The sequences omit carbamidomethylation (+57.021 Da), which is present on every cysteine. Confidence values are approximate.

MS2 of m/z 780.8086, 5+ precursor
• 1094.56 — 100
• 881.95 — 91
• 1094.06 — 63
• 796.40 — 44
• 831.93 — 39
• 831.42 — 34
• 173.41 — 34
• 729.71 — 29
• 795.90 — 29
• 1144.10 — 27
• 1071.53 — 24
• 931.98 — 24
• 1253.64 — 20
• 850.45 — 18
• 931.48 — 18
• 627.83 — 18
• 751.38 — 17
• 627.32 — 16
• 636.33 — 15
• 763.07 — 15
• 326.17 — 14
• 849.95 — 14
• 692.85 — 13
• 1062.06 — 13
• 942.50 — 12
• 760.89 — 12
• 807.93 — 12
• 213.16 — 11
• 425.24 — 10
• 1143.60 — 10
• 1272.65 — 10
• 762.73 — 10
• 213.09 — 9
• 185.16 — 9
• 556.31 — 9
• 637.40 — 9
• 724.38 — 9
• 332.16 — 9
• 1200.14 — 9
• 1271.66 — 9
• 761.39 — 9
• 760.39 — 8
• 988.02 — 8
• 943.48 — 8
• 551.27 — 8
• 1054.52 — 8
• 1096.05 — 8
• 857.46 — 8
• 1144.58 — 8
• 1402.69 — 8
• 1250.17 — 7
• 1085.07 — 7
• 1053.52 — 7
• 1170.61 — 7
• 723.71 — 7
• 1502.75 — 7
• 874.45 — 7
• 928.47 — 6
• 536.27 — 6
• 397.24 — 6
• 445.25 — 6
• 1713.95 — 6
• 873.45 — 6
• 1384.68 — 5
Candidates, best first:
1. TGINGLSIADEVTMVIVPDLVTAATRPDGTIDLAM[Oxidation]WK [90%]
Mods: oxidation on M35
Chemical formula: C171H283N43O56S2
Matched intensity: 80%
Protein: Phage tail sheath protein (FEAC_28460, A0A0D8FR14)
Protein's organism: Ferrimicrobium acidiphilum
Precursor neutral mass: 3899.007 Da
Interpreted peaks: 1094.56 [y20++ 13C], 881.95 [y16++], 1094.06 [y20++], 796.40 [y14++ 13C], 831.93 [y15++ 13C], 831.42 [y15++], 729.71 [y20+++], 795.90 [y14++], 1144.10 [y21++ 13C], 1071.53 [b11+], 931.98 [y17++ 13C], 1253.64 [b13-H2O+], 850.45 [y16-CH4SO++ 13C], 931.48 [y17++], 751.38 [y13-H2O++], 763.07 [y21+++ 13C], 326.17 [int. PDL], 849.95 [y16-CH4SO++], 1062.06 [y20-CH4SO++], 942.50 [b10+], 760.89 [y13++ 13C], 213.16 [int. VI], 425.24 [int. IVPD], 1143.60 [y21++], 1272.65 [b13+ 13C], 762.73 [y21+++], 213.09 [int. PD], 185.16 [int. VI-CO], 556.31 [b6+], 332.16 [int. VTM], 1200.14 [y22++], 1271.66 [b13+], 760.39 [y13++], 988.02 [y18++], 551.27 [y4+], 1054.52 [b11-H2O+ 13C], 1402.69 [b14+], 1085.07 [y20-H2O++], 1053.52 [b11-H2O+], 1170.61 [b12+], 1502.75 [y13-NH3+], 874.45 [y7-H2O+], 445.25 [int. TMVI], 1384.68 [b14-H2O+]

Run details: The sample was prepared from Ferrimicrobium acidiphilum DSM 19497. Conditions of this sample: strain: DSM 19497; material: cells. Digestion of the proteins employed trypsin. Data were collected with HCD fragmentation on Orbitrap Fusion.